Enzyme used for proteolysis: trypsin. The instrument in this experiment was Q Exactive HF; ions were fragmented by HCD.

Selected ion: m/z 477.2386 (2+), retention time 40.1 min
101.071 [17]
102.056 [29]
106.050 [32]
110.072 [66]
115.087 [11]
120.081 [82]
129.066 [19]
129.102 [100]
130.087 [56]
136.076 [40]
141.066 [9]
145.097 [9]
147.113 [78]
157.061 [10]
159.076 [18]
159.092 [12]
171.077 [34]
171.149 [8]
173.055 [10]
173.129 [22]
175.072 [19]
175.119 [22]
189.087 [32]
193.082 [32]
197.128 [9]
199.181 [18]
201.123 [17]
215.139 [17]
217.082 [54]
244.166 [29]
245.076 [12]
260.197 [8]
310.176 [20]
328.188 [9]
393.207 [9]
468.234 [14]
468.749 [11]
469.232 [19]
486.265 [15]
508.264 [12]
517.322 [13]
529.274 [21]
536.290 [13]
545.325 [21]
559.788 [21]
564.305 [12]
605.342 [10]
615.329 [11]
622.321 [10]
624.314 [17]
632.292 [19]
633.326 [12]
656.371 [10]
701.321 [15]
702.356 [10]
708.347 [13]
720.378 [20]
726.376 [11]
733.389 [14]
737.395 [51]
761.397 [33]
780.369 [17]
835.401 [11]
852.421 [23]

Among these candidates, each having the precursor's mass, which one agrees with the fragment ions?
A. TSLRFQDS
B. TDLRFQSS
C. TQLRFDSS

B.

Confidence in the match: confident
Fragment matches:
101.071,immonium Q
106.050,y1
120.081,immonium F
175.072,y2-H2O
189.087,a2
193.082,y2
217.082,b2
468.234,p-H2O++
486.265,b4
605.342,a5
615.329,b5-H2O
624.314,y5
633.326,b5
720.378,y6-NH3
737.395,y6
761.397,b6
835.401,y7-NH3
852.421,y7